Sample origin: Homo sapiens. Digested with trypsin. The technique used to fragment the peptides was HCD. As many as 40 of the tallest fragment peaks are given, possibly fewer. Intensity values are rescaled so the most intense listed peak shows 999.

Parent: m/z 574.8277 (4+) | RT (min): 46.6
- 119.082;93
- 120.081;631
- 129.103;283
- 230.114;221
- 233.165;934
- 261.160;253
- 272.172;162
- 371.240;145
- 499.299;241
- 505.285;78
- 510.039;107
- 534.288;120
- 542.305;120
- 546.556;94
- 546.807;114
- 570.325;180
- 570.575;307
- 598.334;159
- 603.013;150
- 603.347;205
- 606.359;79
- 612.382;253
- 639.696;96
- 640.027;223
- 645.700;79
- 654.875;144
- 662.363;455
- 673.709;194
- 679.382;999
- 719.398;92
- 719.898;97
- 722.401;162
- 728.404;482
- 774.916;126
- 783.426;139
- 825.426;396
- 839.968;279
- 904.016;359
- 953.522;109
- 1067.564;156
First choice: LFTQKLQELKNKYYQVPR (secure, 99%)
PTMs: none; Elemental formula: C107H170N28O28; Calculated monoisotopic mass: 2295.2739 Da; Species: Homo sapiens
Fragment matches:
- 119.082;93 ?
- 120.081;631 immonium F
- 129.103;283 ?
- 230.114;221 internal-TQ
- 233.165;934 a2
- 261.160;253 b2
- 272.172;162 y2
- 371.240;145 y3
- 499.299;241 y4
- 505.285;78 ?
- 510.039;107 ?
- 534.288;120 y8++
- 542.305;120 ?
- 546.556;94 y17++++
- 546.807;114 y17++++ isotope
- 570.325;180 prec-H2O++++
- 570.575;307 prec-NH3++++
- 598.334;159 y9++
- 603.013;150 y14+++
- 603.347;205 y14+++ isotope
- 606.359;79 b10-H2O++
- 612.382;253 ?
- 639.696;96 ?
- 640.027;223 ?
- 645.700;79 y15+++
- 654.875;144 y10++
- 662.363;455 y5
- 673.709;194 ?
- 679.382;999 y16+++
- 719.398;92 y11++
- 719.898;97 y11++ isotope
- 722.401;162 ?
- 728.404;482 y17+++
- 774.916;126 y12-NH3++
- 783.426;139 y12++
- 825.426;396 y6
- 839.968;279 y13++
- 904.016;359 y14++
- 953.522;109 y7
- 1067.564;156 y8